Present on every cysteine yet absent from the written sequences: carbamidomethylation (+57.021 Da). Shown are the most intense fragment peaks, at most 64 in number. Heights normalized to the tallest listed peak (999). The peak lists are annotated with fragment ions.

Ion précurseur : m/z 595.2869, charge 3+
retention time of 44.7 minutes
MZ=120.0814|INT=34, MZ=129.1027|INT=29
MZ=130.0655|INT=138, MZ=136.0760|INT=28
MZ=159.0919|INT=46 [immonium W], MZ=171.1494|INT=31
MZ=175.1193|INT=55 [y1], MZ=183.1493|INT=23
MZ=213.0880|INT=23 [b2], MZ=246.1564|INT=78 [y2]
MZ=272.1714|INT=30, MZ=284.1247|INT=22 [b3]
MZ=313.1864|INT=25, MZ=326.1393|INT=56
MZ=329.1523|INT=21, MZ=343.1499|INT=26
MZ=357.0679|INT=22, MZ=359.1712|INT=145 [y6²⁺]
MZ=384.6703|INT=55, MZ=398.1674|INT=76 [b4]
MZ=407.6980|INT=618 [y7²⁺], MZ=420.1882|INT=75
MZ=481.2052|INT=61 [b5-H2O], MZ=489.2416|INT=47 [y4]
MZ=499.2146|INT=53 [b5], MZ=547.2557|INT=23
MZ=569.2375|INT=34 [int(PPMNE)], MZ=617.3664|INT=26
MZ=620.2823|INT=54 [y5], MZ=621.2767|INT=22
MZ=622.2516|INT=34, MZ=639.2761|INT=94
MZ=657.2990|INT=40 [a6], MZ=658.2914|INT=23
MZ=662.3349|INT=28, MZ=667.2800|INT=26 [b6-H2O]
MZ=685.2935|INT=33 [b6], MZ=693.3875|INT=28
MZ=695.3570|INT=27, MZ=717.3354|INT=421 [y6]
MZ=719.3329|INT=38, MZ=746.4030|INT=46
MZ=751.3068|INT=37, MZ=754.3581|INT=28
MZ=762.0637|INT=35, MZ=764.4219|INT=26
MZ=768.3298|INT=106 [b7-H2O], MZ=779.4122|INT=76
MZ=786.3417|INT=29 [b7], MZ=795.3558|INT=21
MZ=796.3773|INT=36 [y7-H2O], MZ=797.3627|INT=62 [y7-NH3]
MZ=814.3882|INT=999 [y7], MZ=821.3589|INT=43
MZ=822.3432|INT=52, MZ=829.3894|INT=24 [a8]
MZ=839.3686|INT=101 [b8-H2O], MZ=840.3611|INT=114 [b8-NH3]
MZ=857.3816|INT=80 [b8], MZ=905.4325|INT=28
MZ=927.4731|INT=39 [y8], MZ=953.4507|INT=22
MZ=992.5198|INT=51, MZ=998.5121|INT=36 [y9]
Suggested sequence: PDANTWTALPPMNEAR, probability 99%
From protein: Gigaxonin (GAN, Q9H2C0) | Residues: 349-364 | Neutral mass: 1782.839 Da | Order taken from the database: P1-D2, N13-E14

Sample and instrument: Sample source (organism): Homo sapiens. Peptides were fragmented with HCD.